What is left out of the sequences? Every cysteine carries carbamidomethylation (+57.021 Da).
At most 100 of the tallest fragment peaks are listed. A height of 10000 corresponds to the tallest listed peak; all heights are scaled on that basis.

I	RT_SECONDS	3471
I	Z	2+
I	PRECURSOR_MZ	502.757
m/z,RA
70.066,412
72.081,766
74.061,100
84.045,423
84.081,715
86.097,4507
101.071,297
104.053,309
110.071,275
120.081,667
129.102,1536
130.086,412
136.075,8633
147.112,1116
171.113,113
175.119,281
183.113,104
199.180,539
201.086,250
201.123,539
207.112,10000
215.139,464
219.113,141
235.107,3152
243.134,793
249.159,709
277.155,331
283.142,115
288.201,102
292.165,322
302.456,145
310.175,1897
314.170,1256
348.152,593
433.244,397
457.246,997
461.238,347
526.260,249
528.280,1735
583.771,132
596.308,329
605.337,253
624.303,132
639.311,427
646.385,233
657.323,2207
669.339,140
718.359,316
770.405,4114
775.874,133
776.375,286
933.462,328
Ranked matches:
1) AYLEAFYK (prob. 99%)
PTMs: none; Calculated mass: 1003.5015 Da; Matched intensity: 88%; Source protein: V-type proton ATPase subunit (100117789, A0A7M7G7C4); Protein positions: 185-192; Order not fixed by the main ion series: none
Matched peaks:
84.045: imm. E-H2O
84.081: imm. K-NH3
86.097: imm. L/I
120.081: imm. F
129.102: y1-H2O
130.086: y1-NH3
136.075: imm. Y
147.112: y1
201.086: int. EA
207.112: a2
215.139: int. LE-CO
219.113: int. AF
235.107: b2
243.134: int. LE
249.159: int. YL-CO
277.155: int. YL
292.165: y2-H2O
310.175: y2
314.170: int. LEA
348.152: int. EAF
457.246: y3
461.238: int. LEAF
528.280: y4
639.311: y5-H2O
657.323: y5
770.405: y6
933.462: y7

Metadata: Species: Nasonia vitripennis. The proteins were cleaved with trypsin. Mass spectrometer used: Q Exactive HF.